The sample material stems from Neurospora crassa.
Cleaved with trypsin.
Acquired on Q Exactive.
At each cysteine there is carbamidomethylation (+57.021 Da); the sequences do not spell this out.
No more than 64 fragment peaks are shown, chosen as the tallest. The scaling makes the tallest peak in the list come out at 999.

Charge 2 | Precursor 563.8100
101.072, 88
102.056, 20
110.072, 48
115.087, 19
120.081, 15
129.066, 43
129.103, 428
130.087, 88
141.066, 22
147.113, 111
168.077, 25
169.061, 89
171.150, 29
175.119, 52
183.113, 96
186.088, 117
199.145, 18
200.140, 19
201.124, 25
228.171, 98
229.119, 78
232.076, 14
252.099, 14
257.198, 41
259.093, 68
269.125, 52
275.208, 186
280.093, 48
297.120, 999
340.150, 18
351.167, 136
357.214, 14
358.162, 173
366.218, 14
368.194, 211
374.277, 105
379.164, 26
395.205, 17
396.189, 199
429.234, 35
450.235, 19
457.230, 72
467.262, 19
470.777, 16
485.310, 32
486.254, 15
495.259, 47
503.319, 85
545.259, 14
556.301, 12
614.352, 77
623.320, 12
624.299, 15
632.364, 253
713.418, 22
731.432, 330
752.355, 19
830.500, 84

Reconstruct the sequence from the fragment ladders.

The precursor sits at m/z 563.8100 with charge 2+, so the neutral mass is 1125.605 Da.

y ions: C-terminus first, starting mass water plus a proton (19.018):
y1 147.113: +128.095 = K
y2 275.208: +128.095 = K
y3 374.277: +99.069 = V
y4 503.319: +129.042 = E
y5 632.364: +129.045 = E
y6 731.432: +99.068 = V
y7 830.500: +99.068 = V
Beyond the last y ion, up to the whole peptide (MH+): 296.11 = an unread stretch

b series from the N-terminal end, starting value H+ (1.007):
b 169.061: +168.054 = an unread stretch
b 297.120: +128.059 = Q
b 396.189: +99.069 = V
b 495.259: +99.070 = V
b 624.299: +129.040 = E

From these steps alone: [168.054]QVVEEVKK.

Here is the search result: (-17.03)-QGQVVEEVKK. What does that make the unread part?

168.054 Da is (-17.03)-QG, whose residues add up to 168.053.
The whole peptide comes to 1125.603 Da, against 1125.605 measured.

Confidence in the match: confident, 99%
Peak labels: 101.072 [Imm-Q]; 102.056 [Imm-E]; 129.103 [y1-H2O]; 130.087 [y1-NH3]; 141.066 [a2]; 147.113 [y1]; 169.061 [b2]; 171.150 [internal VV-CO]; 186.088 [internal GQ]; 199.145 [internal VV]; 201.124 [internal VE-CO]; 228.171 [internal VK]; 229.119 [internal VE]; 257.198 [y2-H2O]; 259.093 [internal EE]; 269.125 [a3]; 275.208 [y2]; 280.093 [b3-NH3]; 297.120 [b3]; 340.150 [internal VEE-H2O]; 357.214 [y6-H2O(2+)]; 358.162 [internal VEE]; 366.218 [y6(2+)]; 368.194 [a4]; 374.277 [y3]; 379.164 [b4-NH3]; 396.189 [b4]; 457.230 [internal VVEE]; 467.262 [a5]; 470.777 [y8-H2O(2+)]; 485.310 [y4-H2O]; 486.254 [internal EEVK]; 495.259 [b5]; 503.319 [y4]; 614.352 [y5-H2O]; 624.299 [b6]; 632.364 [y5]; 713.418 [y6-H2O]; 731.432 [y6]; 830.500 [y7]